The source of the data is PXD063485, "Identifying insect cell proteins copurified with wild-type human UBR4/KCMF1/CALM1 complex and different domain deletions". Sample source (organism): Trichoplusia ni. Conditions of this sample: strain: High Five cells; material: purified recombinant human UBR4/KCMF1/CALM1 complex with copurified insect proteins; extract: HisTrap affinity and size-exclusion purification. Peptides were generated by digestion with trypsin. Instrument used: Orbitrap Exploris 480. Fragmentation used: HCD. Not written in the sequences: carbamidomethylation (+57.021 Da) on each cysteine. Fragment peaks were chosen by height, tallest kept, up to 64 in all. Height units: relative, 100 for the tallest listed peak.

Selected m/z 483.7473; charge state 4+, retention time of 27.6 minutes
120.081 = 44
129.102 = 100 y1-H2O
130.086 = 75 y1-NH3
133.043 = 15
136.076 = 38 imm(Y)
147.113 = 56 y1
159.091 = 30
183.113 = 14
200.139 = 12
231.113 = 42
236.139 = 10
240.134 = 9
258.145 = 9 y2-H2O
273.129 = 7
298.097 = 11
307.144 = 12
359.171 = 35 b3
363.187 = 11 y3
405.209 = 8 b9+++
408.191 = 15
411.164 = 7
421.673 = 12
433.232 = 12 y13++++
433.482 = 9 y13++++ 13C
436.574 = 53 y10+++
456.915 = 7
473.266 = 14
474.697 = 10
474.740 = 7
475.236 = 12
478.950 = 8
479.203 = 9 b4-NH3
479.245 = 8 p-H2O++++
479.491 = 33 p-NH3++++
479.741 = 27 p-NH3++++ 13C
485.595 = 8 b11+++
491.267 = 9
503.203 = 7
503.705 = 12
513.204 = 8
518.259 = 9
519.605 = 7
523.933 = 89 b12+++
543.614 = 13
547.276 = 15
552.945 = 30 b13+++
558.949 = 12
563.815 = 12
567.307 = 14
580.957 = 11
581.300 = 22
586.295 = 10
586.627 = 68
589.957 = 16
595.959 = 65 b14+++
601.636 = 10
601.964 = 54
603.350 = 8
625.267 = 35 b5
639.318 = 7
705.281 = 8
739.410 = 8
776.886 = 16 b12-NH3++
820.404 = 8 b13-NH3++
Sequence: SDRHELRYRQLDSEK (99%)
PTMs: none | Theoretical neutral mass: 1930.9609 Da | Bonds covered: 8 of 14 | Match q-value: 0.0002 | Species: Trichoplusia ni | Order taken from the database: S1-D2, H4-E5, L6-R9, Q10-L11